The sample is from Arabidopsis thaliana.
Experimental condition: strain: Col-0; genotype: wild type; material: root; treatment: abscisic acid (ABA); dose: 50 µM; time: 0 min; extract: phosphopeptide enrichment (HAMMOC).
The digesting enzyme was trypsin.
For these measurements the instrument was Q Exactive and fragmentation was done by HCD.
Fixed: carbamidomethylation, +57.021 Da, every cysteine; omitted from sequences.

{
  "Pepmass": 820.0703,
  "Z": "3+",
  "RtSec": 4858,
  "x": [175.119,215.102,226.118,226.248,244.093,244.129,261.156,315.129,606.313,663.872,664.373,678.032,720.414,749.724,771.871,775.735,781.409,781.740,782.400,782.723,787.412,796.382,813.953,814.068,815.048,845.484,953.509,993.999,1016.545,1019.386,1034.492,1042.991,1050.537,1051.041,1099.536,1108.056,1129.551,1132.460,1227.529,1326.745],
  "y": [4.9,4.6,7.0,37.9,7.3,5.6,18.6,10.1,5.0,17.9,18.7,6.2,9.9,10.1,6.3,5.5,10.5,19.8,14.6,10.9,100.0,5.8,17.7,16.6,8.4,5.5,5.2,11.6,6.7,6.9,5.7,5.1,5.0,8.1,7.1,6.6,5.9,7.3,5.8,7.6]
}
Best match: (+42.01)-ATNGS(+79.97)SEHLLPETTRPSAIINK
P(correct): 70%
Alternative assignments: (+42.01)-ATNGSS(+79.97)EHLLPETTRPSAIINK (confidence 20%)
Same sequence; the site is what is uncertain.
Labelled peaks for the leading candidate: 215.10 -> b2, 244.13 -> y2-NH3, 261.16 -> y2, 663.87 -> y12^2, 664.37 -> y12^2 M+1, 720.41 -> y13^2, 787.41 -> parent-H3PO4^3, 814.07 -> parent-H2O^3, 845.48 -> y15^2, 953.51 -> y17^2, 994.00 -> b19-H3PO4^2, 1016.55 -> y19-H3PO4^2, 1019.39 -> b9, 1034.49 -> b10-H3PO4, 1042.99 -> b19^2, 1050.54 -> b20-H3PO4^2, 1051.04 -> b20-H3PO4^2 M+1, 1099.54 -> b20^2, 1132.46 -> b10, 1326.75 -> y12